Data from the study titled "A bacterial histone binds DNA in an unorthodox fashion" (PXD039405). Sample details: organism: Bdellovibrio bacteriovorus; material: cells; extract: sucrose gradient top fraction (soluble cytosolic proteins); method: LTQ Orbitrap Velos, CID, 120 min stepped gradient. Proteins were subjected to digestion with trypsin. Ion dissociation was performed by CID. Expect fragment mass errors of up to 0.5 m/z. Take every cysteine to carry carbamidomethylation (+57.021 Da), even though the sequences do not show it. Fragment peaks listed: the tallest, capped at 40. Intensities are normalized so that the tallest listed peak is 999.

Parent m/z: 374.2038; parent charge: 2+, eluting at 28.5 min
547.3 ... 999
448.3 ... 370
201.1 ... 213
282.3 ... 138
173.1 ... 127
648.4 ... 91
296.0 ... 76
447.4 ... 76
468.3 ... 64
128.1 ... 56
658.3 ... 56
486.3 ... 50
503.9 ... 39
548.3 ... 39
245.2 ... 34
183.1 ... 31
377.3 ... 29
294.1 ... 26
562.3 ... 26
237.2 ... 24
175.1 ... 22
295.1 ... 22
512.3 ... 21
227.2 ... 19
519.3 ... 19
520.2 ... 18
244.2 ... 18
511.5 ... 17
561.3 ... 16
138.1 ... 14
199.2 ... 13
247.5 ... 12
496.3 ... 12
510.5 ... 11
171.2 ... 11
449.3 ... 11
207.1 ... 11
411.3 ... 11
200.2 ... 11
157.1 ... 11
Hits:
#1 VTVADSR 99%
Calculated mass: 746.3923 Da; Explained intensity: 77%; From protein: Small ribosomal subunit protein bS16 (rpsP, P62227); Protein positions: 20-26; Order not fixed by the main ion series: none
Assigned peaks:
173.1: a2
175.1: y1
183.1: b2-H2O
201.1: b2
245.2: y2-NH3
282.3: b3-H2O
377.3: y3
448.3: y4
449.3: y4 13C
468.3: b5-H2O
486.3: b5
547.3: y5
548.3: y5 13C
648.4: y6